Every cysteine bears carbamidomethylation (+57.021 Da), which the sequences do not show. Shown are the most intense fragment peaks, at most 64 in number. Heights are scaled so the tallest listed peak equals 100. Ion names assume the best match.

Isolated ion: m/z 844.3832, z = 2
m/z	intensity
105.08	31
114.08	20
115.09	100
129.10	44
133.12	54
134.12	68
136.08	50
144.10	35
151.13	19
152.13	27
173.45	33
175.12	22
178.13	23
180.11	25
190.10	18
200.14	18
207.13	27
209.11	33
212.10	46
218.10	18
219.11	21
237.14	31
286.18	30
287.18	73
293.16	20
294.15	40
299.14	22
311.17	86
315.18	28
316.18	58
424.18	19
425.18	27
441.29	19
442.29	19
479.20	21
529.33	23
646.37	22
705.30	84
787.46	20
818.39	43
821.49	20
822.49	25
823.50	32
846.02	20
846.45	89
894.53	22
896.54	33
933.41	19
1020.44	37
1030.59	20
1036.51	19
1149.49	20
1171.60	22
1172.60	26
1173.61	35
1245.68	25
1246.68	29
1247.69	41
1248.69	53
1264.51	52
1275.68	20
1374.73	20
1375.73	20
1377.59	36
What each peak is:
- b3, 311.17
- y6, 705.30
- y11, 1264.51
- b2, 212.10
- y7, 818.39
- b3-17, 294.15
- y9, 1020.44
- y12, 1377.59
- y1, 175.12
- y4, 479.20
- y10, 1149.49
- b3-18, 293.16
- y8, 933.41
First choice: NPVLDESDLPEGCSR
Confidence: secure
Could also be: none in contention
PTMs: only the fixed ones; Theoretical neutral mass: 1686.7519 Da; Mass error: -0.0 ppm; Intensity explained: 24%; Bond coverage: 10 of 14; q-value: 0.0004; Measured neutral mass: 1686.752 Da; Order taken from the database: N1-P2, P10-E11, G12-S14

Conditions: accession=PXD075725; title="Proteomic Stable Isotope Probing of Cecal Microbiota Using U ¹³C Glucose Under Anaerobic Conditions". The sample: organism: mouse cecal microbiota; treatment: 100% U-13C glucose labelling; medium: deoxygenated M9 medium with 0.3 g/L sodium thioglycolate; setting: anaerobic incubation. Proteins were subjected to digestion with trypsin. Tandem mass spectra were obtained on Orbitrap Fusion Lumos by means of HCD fragmentation.